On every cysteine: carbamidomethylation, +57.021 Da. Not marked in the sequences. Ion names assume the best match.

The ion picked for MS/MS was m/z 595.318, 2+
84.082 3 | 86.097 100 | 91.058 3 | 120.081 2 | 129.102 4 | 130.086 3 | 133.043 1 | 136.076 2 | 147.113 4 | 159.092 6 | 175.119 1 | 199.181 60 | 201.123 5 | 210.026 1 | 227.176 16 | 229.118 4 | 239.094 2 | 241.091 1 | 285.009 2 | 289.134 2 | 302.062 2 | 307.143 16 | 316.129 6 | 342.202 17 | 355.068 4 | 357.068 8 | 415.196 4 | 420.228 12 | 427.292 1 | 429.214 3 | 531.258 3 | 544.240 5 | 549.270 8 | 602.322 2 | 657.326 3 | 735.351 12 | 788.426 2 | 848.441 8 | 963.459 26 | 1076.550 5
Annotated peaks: 84.082 [imm K-NH3], 86.097 [imm L/I], 129.102 [y1-H2O], 130.086 [y1-NH3], 133.043 [imm C(cam)], 147.113 [y1], 159.092 [imm W], 199.181 [a2], 201.123 [internal LD-CO], 227.176 [b2], 229.118 [internal LD], 289.134 [y2-H2O], 307.143 [y2], 316.129 [internal WE], 342.202 [b3], 415.196 [internal DLW], 420.228 [y3], 429.214 [internal LWE], 531.258 [y4-H2O], 544.240 [internal DLWE], 549.270 [y4], 735.351 [y5], 848.441 [y6], 963.459 [y7], 1076.550 [y8]
Rank 1: LLDLWELCK
Probability: 99%
Modifications: only the fixed ones; Chemical formula: C55H88N12O15S; Backbone bonds with an ion: 8 of 8

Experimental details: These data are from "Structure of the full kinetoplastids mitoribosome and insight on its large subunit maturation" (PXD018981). Species in the dataset: Leishmania tarentolae and Trypanosoma cruzi cruzi. Mass spectrometer used: Q Exactive.